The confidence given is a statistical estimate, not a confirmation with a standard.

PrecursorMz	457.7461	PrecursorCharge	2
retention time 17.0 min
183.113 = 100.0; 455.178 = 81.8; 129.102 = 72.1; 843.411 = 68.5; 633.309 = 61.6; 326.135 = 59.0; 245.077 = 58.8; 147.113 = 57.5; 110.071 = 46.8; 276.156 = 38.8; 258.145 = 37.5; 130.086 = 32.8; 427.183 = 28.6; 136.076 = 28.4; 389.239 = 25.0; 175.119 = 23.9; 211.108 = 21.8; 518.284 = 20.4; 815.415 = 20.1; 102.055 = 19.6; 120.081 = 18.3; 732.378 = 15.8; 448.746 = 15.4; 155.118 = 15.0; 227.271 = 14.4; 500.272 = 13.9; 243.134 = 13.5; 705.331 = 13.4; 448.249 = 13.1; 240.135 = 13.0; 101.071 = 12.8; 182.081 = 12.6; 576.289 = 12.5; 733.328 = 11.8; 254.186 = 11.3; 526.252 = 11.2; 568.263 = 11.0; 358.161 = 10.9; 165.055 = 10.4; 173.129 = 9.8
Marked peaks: 147.113 y(1), 276.156 y(2), 389.239 y(3), 815.415 y(7), 427.183 b(4), 526.252 b(5), 129.102 y(1)-H2O, 130.086 y(1)-NH3, 258.145 y(2)-H2O, 102.055 imm(E)
Best hit: VPDDVLEK (99%)
Calculated monoisotopic mass: 913.4757 Da
Mass error: +2.2 ppm
Share of listed intensity explained: 29%
Cleavages seen: 5 of 7
Measured neutral mass: 913.478 Da

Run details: The sample was digested using trypsin. Ions fragmented via HCD.